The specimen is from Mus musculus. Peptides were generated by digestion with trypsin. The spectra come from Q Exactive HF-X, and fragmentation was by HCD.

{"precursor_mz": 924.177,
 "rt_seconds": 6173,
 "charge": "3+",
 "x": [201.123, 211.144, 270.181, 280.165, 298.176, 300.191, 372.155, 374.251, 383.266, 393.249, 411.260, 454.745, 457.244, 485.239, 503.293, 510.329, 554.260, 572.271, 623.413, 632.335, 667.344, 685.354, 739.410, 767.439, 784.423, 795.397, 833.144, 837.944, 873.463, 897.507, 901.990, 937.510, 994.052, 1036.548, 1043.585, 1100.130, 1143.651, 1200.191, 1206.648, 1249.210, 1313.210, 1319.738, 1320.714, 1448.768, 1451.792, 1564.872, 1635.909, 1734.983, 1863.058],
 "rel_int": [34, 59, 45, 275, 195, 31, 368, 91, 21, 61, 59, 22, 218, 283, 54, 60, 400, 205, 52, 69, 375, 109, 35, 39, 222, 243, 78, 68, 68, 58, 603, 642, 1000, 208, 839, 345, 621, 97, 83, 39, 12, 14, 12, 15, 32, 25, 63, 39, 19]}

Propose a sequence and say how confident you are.
#1 [Gln->pyro-Glu]-QYPISLVLAPTRELAVQIYEEARK [99%]

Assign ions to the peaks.
y17^2 at 994.052 | y18^2 at 1043.585 | y16^2 at 937.510 | y20^2 at 1143.651 | y15^2 at 901.990 | b5-H2O at 554.260 | b6-H2O at 667.344 | b3 at 372.155 | y19^2 at 1100.130 | b4 at 485.239 | PIS-H2O internal at 280.165 | y6 at 795.397 | b7 at 784.423 | a4 at 457.244 | y8 at 1036.548 | b5 at 572.271 | PIS internal at 298.176 | b6 at 685.354 | y21^2 at 1200.191 | y3 at 374.251 | y10 at 1206.648 | y5 at 632.335 | b15 at 1635.909 | PISLV internal at 510.329 | PI internal at 211.144 | PISL internal at 411.260 | b8 at 897.507 | y4 at 503.293 | PISLVL internal at 623.413 | b16 at 1734.983 | IS internal at 201.123 | b13 at 1451.792 | SLV internal at 300.191 | b14 at 1564.872 | y7^2 at 454.745 | y12 at 1448.768 | y11 at 1319.738